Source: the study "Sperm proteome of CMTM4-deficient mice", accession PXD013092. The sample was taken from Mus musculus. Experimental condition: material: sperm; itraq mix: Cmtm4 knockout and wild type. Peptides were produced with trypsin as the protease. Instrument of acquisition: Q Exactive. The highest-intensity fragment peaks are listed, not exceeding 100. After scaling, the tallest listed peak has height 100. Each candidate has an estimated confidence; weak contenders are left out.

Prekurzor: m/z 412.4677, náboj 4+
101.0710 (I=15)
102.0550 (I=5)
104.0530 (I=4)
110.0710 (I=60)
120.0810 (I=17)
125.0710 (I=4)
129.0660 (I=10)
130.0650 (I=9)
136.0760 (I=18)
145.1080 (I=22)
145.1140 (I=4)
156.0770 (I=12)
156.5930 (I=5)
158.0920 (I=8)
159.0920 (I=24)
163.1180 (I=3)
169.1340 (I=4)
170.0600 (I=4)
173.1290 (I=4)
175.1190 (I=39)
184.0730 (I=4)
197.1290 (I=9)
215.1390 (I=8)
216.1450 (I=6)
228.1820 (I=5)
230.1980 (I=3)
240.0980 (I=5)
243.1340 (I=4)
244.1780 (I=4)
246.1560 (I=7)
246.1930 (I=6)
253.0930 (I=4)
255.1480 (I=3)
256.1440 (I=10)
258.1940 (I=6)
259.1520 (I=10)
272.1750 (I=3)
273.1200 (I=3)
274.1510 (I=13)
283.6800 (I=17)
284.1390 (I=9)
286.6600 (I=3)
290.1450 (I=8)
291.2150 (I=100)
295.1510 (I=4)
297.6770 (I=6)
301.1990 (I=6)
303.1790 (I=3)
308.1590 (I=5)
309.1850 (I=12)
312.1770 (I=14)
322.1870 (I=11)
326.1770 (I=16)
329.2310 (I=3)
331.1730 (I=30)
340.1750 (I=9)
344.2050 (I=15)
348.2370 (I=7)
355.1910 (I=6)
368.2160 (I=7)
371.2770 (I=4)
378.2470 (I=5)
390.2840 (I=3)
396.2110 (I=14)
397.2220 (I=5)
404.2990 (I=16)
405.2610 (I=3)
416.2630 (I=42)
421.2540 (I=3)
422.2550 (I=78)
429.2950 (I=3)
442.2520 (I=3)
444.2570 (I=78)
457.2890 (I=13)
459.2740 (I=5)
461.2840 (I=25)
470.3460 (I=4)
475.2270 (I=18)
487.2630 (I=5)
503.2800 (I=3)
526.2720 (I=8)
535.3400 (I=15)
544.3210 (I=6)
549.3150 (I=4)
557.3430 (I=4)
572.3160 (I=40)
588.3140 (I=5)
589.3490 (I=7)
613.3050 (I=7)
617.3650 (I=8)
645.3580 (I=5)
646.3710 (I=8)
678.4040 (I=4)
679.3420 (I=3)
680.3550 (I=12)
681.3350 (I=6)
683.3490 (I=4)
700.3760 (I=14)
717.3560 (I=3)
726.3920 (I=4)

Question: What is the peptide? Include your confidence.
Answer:
1) [iTRAQ4plex]-NHPWLELSDVHR (prob. 99%)

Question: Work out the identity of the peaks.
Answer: 175.12 is y1, 312.18 is y2, 156.59 is y2²⁺, 526.27 is y4, 613.31 is y5, 726.39 is y6, 259.15 is b1, 396.21 is b2, 679.34 is b4, 340.18 is b4²⁺, 158.09 is y1-NH3, 295.15 is y2-NH3, 331.17 is b4-H2O²⁺, 368.22 is a2, 397.22 is internal PWL, 102.06 is imm. E, 110.07 is imm. H, 159.09 is imm. W, 145.11 is cleaved tag

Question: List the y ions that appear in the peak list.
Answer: y1, y2, y4, y5 and y6.

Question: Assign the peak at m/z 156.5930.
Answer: The annotation at m/z 156.5930 is y2²⁺, which stands for the last 2 residues (HR), charge 2+.

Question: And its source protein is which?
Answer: Polymerase delta-interacting protein 2 (Poldip2, Q91VA6), residues 224 to 235.

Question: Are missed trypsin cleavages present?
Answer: Count: 0.